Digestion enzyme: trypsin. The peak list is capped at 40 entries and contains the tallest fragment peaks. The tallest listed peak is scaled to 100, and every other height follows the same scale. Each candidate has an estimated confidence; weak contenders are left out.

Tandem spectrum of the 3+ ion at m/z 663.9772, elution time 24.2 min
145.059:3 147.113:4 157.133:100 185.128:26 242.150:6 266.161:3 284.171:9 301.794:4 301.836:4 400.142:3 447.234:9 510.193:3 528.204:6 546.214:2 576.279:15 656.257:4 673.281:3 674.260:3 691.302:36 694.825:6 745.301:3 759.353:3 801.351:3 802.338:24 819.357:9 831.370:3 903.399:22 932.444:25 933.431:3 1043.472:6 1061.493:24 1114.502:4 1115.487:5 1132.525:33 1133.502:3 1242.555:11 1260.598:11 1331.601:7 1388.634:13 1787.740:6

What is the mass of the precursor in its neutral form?
1988.910 Da, the result of (m/z minus 1.00728) times 3.

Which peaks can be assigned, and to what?
a2 at 157.13; y5 at 691.30; y9 at 1132.53; b2 at 185.13; y7 at 932.44; y8 at 1061.49; y6-NH3 at 802.34; y17++ at 903.40; y4 at 576.28; y12 at 1388.63; y10 at 1260.60; y10-H2O at 1242.56; y3 at 447.23; y2 at 284.17; y6 at 819.36; y11 at 1331.60; b3 at 242.15; y8-H2O at 1043.47; y12++ at 694.83; y9-NH3 at 1115.49; y1 at 147.11; y9-H2O at 1114.50; y5-H2O at 673.28; y13++ at 759.35; y2-H2O at 266.16; internal-GS at 145.06; y6-H2O at 801.35; y15++ at 831.37

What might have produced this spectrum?
1) AIGSGSEGAQAELQN[+0.9840]EYHK [0.98]

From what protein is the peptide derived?
Proteasome subunit alpha type (SMACR_01694, A0A8S9A458), residues 170 to 188.

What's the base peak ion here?
The signal at m/z 157.133 corresponds to a2, namely the first 2 residues (AI), charge 1+, minus CO.

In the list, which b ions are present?
b2 and b3.

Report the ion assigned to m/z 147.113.
Peak m/z 147.113 -> y1: the last residue (K), charge 1+.